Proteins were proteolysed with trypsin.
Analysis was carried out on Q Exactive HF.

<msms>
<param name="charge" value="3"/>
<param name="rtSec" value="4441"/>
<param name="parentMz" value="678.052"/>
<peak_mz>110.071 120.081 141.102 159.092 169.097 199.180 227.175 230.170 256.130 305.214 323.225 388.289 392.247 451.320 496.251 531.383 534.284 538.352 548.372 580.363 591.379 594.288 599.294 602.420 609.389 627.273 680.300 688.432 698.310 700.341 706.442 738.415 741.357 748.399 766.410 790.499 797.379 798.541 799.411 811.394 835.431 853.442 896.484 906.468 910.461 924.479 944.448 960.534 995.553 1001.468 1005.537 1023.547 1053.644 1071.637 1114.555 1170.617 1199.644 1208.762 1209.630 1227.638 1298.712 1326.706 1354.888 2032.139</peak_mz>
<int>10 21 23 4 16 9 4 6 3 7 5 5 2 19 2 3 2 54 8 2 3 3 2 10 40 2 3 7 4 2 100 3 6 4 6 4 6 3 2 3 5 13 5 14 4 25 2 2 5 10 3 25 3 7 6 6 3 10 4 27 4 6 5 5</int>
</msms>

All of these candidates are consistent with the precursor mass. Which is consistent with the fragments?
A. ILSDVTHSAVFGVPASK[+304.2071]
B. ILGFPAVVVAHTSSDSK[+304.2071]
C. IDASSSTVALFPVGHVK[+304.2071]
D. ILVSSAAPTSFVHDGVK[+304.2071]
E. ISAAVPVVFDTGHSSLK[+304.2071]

A

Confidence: 99%
Peak labels: imm H = 110.071 | imm F = 120.081 | internal PA-28 = 141.102 | internal PA = 169.097 | a2 = 199.180 | b2 = 227.175 | internal PAS = 256.130 | tag ion = 305.214 | y1 = 451.320 | y2 = 538.352 | y3-18 = 591.379 | y3 = 609.389 | y4-18 = 688.432 | y4 = 706.442 | a7 = 738.415 | b7-18 = 748.399 | b7 = 766.410 | b8-18 = 835.431 | b8 = 853.442 | a9 = 896.484 | b9-18 = 906.468 | b9 = 924.479 | a10 = 995.553 | b10-18 = 1005.537 | b10 = 1023.547 | b11 = 1170.617 | a12 = 1199.644 | b12-18 = 1209.630 | b12 = 1227.638 | a13 = 1298.712 | b13 = 1326.706 | parent = 2032.139